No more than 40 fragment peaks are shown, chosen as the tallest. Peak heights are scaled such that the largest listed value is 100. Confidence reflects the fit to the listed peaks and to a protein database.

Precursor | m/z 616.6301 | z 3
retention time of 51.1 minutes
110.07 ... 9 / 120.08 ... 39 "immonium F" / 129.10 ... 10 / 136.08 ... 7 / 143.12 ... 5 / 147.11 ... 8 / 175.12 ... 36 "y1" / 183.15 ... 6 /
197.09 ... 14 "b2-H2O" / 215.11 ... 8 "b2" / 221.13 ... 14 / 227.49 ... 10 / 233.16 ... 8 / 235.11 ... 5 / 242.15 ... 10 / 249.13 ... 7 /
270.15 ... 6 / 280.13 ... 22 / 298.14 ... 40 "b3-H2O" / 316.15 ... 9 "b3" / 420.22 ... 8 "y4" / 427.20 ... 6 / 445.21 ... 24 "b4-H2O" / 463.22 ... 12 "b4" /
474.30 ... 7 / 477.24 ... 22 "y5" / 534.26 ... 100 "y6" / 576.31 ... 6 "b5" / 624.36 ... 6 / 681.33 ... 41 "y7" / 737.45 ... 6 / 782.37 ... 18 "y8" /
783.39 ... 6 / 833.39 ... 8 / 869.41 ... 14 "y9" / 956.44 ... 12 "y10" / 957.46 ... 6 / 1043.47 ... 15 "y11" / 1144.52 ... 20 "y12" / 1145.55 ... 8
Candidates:
1. [Acetyl]-ATTFLQTSSSTFGGGSTR (high)
PTMs: acetylation on the N-terminus; Chemical formula: C78H122N22O30; Calculated mass: 1846.8697 Da; Precursor mass error: -0.7 ppm; Share of listed intensity explained: 71%; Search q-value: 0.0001; Neutral mass: 1846.868 Da

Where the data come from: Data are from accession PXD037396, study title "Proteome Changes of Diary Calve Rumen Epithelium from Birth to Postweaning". Sample origin: Bos taurus. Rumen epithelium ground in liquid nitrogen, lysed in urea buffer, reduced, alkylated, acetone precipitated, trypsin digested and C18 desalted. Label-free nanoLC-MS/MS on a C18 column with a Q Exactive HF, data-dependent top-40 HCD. Experimental condition: strain: Holstein; material: rumen epithelium. Peptides were generated by digestion with trypsin. Note that the data were acquired on Q Exactive HF with HCD fragmentation.